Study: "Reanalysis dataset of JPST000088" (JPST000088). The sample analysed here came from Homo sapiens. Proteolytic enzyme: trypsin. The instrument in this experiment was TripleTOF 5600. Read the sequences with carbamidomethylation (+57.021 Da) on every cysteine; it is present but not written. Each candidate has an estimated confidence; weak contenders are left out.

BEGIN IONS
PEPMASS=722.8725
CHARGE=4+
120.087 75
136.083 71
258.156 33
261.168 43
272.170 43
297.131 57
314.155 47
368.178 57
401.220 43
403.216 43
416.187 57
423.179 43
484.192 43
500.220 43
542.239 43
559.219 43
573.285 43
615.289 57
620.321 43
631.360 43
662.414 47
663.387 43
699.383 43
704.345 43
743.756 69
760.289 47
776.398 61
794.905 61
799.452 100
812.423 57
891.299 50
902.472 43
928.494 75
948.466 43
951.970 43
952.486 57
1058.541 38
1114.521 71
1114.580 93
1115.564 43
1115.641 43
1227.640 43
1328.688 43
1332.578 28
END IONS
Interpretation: NGAAADIIFLVDSSWTIGEEHFQLVR 0.60
Annotated peaks: 799.452 is y6, 928.494 is y7, 1227.640 is y10, 1328.688 is y11, 951.970 is y16 2+